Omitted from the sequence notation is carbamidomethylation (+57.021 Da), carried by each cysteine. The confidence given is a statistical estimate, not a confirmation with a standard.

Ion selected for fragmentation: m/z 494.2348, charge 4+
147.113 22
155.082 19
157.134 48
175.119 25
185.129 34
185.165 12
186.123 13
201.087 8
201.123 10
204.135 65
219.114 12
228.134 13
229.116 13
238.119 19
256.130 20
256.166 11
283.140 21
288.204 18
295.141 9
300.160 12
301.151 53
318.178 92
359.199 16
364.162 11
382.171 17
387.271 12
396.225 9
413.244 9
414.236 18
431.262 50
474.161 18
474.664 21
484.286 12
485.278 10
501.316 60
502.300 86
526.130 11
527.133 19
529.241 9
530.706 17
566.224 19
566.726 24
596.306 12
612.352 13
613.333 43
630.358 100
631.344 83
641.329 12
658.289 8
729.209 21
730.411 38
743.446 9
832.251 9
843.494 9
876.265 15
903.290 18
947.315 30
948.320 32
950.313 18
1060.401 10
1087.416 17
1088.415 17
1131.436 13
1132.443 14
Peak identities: 147.113 y_1; 204.135 y_2; 318.178 y_3; 431.262 y_4; 502.300 y_5; 631.344 y_6; 730.411 y_7; 843.494 y_8; 155.082 b_2; 729.209 b_7; 947.315 b_9; 1060.401 b_10; 1131.436 b_11; 186.123 y_2-H2O; 301.151 y_3-NH3; 414.236 y_4-NH3; 485.278 y_5-NH3; 613.333 y_6-H2O; 413.244 y_8-H2O^2+; 295.141 b_4-H2O; 382.171 b_5-H2O; 529.241 b_6-H2O; 157.134 int. AL-CO; 185.129 int. AL; 201.087 int. EA; 219.114 int. FA; 228.134 int. LN; 238.119 int. PGT-H2O; 256.130 int. PGT; 256.166 int. ALA; 948.320 b_9 13C; 1132.443 b_11 13C
Possible identities: {"GPGTSFEFALAIVEALNGK plus an iron(III) ion in place of three protons (+52.911 Da), site not determined": 0.90}
Species: Homo sapiens

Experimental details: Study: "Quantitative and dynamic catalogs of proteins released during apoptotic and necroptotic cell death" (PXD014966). organism=Homo sapiens. Experimental condition: treatment: vehicle (DMSO); time: 7 h; method: label-free. Proteolytic enzyme: trypsin. Fragmentation used: HCD.